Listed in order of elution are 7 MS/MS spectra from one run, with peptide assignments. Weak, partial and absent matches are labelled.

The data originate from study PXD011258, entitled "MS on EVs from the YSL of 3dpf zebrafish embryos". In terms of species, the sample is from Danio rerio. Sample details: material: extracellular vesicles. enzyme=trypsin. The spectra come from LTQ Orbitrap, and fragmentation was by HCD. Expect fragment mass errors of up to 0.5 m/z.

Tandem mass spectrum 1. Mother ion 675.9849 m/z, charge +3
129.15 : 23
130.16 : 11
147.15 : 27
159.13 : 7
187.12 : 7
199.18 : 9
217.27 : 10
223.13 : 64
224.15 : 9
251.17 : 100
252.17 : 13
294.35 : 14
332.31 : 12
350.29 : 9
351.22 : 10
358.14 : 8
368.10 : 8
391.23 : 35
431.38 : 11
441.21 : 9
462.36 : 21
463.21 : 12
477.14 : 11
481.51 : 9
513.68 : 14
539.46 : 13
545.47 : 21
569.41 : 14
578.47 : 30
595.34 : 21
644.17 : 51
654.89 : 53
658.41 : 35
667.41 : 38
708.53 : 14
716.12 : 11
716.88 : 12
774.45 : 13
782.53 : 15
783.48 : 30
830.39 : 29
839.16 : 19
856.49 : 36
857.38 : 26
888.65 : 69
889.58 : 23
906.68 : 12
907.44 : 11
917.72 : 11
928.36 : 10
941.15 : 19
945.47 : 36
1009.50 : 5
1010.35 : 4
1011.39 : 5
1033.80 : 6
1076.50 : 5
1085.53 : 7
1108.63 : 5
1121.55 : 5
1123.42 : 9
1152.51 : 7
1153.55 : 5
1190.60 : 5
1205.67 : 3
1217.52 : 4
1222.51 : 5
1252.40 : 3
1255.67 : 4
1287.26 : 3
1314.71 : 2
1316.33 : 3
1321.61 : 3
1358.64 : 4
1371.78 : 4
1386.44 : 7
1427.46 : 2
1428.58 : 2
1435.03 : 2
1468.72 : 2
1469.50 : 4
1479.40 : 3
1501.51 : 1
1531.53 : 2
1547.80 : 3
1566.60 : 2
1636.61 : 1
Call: HLVEN[Deamidated]NKDM[Oxidation]VHDDAPFK
Assignment confidence: 60%
Could also be: HLVENN[Deamidated]KDM[Oxidation]VHDDAPFK (25%); something unlisted (15%)
Observed mass: 2024.933 Da
Fragment matches for the first candidate: 129.15 -> y1-H2O, 147.15 -> y1, 223.13 -> a2, 251.17 -> b2, 294.35 -> y2, 332.31 -> b3-H2O, 350.29 -> b3, 391.23 -> y3, 462.36 -> y4, 578.47 -> b15 3+, 839.16 -> y14 2+, 888.65 -> y15 2+, 928.36 -> y8, 1190.60 -> y10, 1547.80 -> y13

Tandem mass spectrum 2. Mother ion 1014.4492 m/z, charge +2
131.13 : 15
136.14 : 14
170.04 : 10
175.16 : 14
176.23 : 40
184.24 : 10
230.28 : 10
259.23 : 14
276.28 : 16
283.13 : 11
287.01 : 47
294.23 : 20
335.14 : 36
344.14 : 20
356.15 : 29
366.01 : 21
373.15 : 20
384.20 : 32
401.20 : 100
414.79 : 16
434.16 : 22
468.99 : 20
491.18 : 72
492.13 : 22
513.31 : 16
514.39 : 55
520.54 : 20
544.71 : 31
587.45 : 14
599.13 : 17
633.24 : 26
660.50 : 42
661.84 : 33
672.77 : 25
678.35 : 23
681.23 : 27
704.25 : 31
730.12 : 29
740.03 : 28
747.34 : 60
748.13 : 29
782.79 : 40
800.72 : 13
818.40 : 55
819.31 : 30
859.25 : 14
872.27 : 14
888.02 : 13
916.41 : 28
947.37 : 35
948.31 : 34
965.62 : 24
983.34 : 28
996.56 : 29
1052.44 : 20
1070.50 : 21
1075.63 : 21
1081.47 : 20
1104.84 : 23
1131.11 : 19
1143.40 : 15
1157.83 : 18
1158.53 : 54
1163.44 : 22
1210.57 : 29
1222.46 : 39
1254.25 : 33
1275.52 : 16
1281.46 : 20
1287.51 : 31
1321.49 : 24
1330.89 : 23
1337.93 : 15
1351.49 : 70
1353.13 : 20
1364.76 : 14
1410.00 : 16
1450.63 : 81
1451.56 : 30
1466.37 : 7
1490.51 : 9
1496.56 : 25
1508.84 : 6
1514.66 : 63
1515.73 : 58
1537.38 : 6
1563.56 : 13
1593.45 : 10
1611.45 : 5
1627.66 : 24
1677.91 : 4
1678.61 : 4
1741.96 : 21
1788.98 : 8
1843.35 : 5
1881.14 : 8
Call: [Carbamidomethyl]-TQNIYEM[Oxidation]QEAGAQGVC[Carbamidomethyl]R
Assignment confidence: 55%
Could also be: something unlisted (45%)
Observed mass: 2026.884 Da
Fragment matches: 131.13 -> a1, 136.14 -> immonium Y, 175.16 -> y1, 259.23 -> a2, 287.01 -> b2, 335.14 -> y2, 373.15 -> a3, 384.20 -> b3-NH3, 401.20 -> b3, 434.16 -> y3, 491.18 -> y4, 492.13 -> y4 isotope, 514.39 -> b4, 747.34 -> y7, 818.40 -> y8, 819.31 -> y8 isotope, 947.37 -> y9, 1081.47 -> b8, 1210.57 -> b9, 1222.46 -> y11, 1281.46 -> b10, 1321.49 -> b11-NH3, 1351.49 -> y12, 1514.66 -> y13, 1515.73 -> y13 isotope, 1627.66 -> y14

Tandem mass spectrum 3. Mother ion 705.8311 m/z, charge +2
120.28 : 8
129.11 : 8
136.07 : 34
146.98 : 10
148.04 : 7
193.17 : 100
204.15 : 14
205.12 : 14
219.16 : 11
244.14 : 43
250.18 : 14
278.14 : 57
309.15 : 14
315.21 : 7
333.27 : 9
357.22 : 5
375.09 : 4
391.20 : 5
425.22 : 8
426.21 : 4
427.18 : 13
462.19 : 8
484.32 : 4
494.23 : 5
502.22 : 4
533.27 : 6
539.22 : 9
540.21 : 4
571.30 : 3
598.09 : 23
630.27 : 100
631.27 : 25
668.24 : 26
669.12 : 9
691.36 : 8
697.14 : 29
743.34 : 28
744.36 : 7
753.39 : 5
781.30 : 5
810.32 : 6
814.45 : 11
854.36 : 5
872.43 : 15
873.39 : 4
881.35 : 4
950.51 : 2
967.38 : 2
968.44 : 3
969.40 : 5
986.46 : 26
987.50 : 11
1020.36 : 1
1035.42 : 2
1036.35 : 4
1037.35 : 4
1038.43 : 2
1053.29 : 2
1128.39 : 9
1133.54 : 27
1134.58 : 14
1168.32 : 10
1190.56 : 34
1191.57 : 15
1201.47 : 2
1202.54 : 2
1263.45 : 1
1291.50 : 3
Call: [Carbamidomethyl]-YGFNELPAEEGK
Assignment confidence: 70%
Could also be: something unlisted (30%)
Observed mass: 1409.648 Da
Fragment matches: 129.11 -> y1-H2O, 136.07 -> immonium Y, 146.98 -> y1, 193.17 -> a1, 204.15 -> y2, 250.18 -> a2, 278.14 -> b2, 315.21 -> y3-H2O, 333.27 -> y3, 425.22 -> b3, 462.19 -> y4, 533.27 -> y5, 539.22 -> b4, 540.21 -> b4 isotope, 630.27 -> y6, 631.27 -> y6 isotope, 668.24 -> b5, 669.12 -> b5 isotope, 697.14 -> parent-H2O 2+, 743.34 -> y7, 744.36 -> y7 isotope, 753.39 -> a6, 781.30 -> b6, 854.36 -> y8-H2O, 872.43 -> y8, 873.39 -> y8 isotope, 968.44 -> y9-H2O, 969.40 -> y9-NH3, 986.46 -> y9, 987.50 -> y9 isotope, 1133.54 -> y10, 1134.58 -> y10 isotope, 1190.56 -> y11, 1191.57 -> y11 isotope

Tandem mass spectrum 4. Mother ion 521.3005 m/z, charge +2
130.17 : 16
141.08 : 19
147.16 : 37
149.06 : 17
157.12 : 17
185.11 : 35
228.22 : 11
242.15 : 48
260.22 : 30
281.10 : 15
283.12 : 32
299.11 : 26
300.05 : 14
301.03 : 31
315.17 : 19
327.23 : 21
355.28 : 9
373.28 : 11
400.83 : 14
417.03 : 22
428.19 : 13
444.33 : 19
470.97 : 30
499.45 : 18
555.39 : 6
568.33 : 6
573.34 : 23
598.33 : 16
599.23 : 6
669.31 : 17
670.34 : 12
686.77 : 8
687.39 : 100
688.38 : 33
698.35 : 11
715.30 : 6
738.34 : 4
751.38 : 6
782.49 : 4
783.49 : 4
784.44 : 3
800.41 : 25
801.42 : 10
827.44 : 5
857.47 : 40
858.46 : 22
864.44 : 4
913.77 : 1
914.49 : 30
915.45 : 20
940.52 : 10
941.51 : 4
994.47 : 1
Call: [Delta:H(2)C(2)]-TGGINEALLK
Assignment confidence: 85%
Could also be: something unlisted (15%)
Mods: an acetaldehyde adduct on the N-terminus | Calculated monoisotopic mass: 1040.5866 Da | Observed mass: 1040.586 Da
Fragment matches: 130.17 -> y1-NH3, 147.16 -> y1, 157.12 -> a2, 185.11 -> b2, 242.15 -> b3, 260.22 -> y2, 327.23 -> a4, 355.28 -> b4 or y3-H2O, 373.28 -> y3, 400.83 -> y7 2+, 444.33 -> y4, 555.39 -> y5-H2O, 573.34 -> y5, 598.33 -> b6, 599.23 -> b6 isotope, 669.31 -> b7, 687.39 -> y6, 688.38 -> y6 isotope, 783.49 -> y7-NH3, 784.44 -> y7-NH3 isotope, 800.41 -> y7, 801.42 -> y7 isotope, 857.47 -> y8, 858.46 -> y8 isotope, 914.49 -> y9, 915.45 -> y9 isotope

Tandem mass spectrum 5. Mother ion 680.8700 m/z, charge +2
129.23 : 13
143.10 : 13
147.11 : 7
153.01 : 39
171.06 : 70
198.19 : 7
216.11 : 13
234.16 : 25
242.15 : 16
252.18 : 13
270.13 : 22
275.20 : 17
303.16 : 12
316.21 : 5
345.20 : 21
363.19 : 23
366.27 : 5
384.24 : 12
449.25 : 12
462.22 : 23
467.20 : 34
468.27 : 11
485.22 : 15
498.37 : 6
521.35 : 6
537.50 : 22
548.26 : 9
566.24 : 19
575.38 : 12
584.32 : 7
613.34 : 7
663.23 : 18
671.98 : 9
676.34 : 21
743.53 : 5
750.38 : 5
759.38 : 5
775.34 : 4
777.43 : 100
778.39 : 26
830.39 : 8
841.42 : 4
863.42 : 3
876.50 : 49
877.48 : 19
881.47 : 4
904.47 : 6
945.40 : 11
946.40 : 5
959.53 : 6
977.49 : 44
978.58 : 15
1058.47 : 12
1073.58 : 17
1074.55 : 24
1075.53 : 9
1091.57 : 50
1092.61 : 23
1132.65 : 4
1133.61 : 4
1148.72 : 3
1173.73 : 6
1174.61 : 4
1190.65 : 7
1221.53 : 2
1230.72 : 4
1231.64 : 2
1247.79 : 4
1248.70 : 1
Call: [Acetyl]-AGVNTVTTLVESK
Assignment confidence: 85%
Could also be: something unlisted (15%)
Mods: acetylation on the N-terminus | Calculated monoisotopic mass: 1359.7246 Da | Observed mass: 1359.725 Da
Fragment matches: 143.10 -> a2, 147.11 -> y1, 153.01 -> b2-H2O, 171.06 -> b2, 216.11 -> y2-H2O, 234.16 -> y2, 242.15 -> a3, 252.18 -> b3-H2O, 270.13 -> b3, 345.20 -> y3-H2O, 363.19 -> y3, 366.27 -> b4-H2O, 384.24 -> b4, 462.22 -> y4, 467.20 -> b5-H2O, 485.22 -> b5, 537.50 -> y10-H2O 2+, 566.24 -> b6-H2O, 575.38 -> y5, 584.32 -> b6, 671.98 -> parent-H2O 2+, 676.34 -> y6, 759.38 -> y7-H2O, 777.43 -> y7, 778.39 -> y7 isotope, 876.50 -> y8, 877.48 -> y8 isotope, 881.47 -> b9-H2O, 959.53 -> y9-H2O, 977.49 -> y9, 978.58 -> y9 isotope, 1073.58 -> y10-H2O, 1074.55 -> y10-NH3, 1075.53 -> y10-NH3 isotope, 1091.57 -> y10, 1092.61 -> y10 isotope, 1173.73 -> y11-NH3, 1174.61 -> y11-NH3 isotope, 1190.65 -> y11, 1230.72 -> y12-NH3, 1231.64 -> y12-NH3 isotope, 1247.79 -> y12, 1248.70 -> y12 isotope

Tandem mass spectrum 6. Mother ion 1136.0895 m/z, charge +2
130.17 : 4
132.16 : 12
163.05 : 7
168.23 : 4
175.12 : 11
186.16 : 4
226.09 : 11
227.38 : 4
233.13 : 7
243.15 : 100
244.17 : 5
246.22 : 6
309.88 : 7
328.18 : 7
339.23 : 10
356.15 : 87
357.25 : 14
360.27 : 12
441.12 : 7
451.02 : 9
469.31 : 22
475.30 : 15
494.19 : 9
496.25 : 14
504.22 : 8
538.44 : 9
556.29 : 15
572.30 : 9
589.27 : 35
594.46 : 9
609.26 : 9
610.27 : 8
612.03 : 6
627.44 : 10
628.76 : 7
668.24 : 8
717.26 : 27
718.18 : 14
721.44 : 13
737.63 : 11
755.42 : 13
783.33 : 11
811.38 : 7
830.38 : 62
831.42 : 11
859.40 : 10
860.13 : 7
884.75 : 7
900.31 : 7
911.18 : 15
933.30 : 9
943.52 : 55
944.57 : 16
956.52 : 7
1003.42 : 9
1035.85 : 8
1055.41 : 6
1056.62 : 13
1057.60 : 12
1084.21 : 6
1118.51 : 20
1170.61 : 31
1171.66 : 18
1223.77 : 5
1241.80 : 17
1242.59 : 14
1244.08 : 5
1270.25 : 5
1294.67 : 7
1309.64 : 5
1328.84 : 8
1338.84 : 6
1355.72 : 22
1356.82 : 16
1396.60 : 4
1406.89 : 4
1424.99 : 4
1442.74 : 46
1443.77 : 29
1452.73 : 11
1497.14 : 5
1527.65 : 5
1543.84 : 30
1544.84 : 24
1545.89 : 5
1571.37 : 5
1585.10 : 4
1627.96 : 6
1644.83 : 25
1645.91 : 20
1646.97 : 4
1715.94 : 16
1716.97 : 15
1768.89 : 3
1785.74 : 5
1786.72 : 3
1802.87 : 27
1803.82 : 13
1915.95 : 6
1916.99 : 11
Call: NQIIASTTSNANAVLQID[Carbamidomethyl]NAR
Assignment confidence: 30%
Could also be: NQIISATTSNANAVLQID[Carbamidomethyl]NAR (5%); something unlisted (65%)
Observed mass: 2270.164 Da
Fragment matches for the first candidate: 175.12 -> y1, 226.09 -> b2-NH3, 243.15 -> b2, 246.22 -> y2, 328.18 -> a3, 339.23 -> b3-NH3, 356.15 -> b3, 357.25 -> b3 isotope, 360.27 -> y3, 469.31 -> b4, 609.26 -> b6-H2O, 627.44 -> b6, 755.42 -> y6-H2O, 811.38 -> b8-H2O, 1056.62 -> y9, 1170.61 -> y10, 1171.66 -> y10 isotope, 1223.77 -> y11-H2O, 1241.80 -> y11, 1355.72 -> y12, 1356.82 -> y12 isotope, 1442.74 -> y13, 1443.77 -> y13 isotope, 1543.84 -> y14, 1544.84 -> y14 isotope, 1627.96 -> y15-NH3, 1644.83 -> y15, 1645.91 -> y15 isotope, 1802.87 -> y17, 1803.82 -> y17 isotope, 1915.95 -> y18

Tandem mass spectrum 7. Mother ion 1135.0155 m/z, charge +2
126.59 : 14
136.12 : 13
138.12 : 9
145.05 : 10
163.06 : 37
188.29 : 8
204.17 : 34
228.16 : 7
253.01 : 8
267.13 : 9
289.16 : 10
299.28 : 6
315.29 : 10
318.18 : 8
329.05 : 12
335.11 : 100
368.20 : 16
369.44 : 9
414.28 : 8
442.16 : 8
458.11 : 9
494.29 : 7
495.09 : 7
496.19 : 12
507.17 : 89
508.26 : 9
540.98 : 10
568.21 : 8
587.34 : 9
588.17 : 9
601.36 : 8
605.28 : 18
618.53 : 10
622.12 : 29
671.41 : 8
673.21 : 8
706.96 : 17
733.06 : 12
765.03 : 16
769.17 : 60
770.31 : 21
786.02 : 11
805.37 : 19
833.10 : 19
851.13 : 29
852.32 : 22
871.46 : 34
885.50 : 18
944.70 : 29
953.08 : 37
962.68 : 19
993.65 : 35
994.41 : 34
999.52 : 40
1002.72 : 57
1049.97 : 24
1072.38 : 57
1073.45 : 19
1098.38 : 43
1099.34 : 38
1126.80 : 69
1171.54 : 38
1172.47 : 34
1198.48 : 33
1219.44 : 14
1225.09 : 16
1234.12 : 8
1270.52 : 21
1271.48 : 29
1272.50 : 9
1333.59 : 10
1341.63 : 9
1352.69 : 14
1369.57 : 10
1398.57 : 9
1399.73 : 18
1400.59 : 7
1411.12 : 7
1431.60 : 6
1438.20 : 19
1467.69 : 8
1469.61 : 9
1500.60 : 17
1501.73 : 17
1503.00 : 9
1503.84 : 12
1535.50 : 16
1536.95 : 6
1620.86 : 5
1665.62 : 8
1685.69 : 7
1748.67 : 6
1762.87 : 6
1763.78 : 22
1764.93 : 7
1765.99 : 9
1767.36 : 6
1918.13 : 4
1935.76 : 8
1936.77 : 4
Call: GILGYTEHQVVSTDFN[Deamidated]GDC[Carbamidomethyl]R
Assignment confidence: 98%
Mods: deamidation on N16 and carbamidomethylation on C19 | Calculated monoisotopic mass: 2268.0117 Da | Observed mass: 2268.016 Da
Fragment matches: 136.12 -> immonium Y, 318.18 -> y2-NH3, 335.11 -> y2, 507.17 -> y4, 508.26 -> y4 isotope, 587.34 -> b6-H2O, 605.28 -> b6, 622.12 -> y5, 769.17 -> y6, 770.31 -> y6 isotope, 833.10 -> y14 2+, 871.46 -> b8, 993.65 -> y17 2+, 999.52 -> b9, 1049.97 -> y18 2+, 1072.38 -> y9, 1073.45 -> y9 isotope, 1098.38 -> b10, 1126.80 -> parent-NH3 2+, 1171.54 -> y10, 1172.47 -> y10 isotope, 1270.52 -> y11, 1398.57 -> y12, 1500.60 -> b14, 1501.73 -> b14 isotope, 1535.50 -> y13, 1748.67 -> y15-NH3, 1762.87 -> b16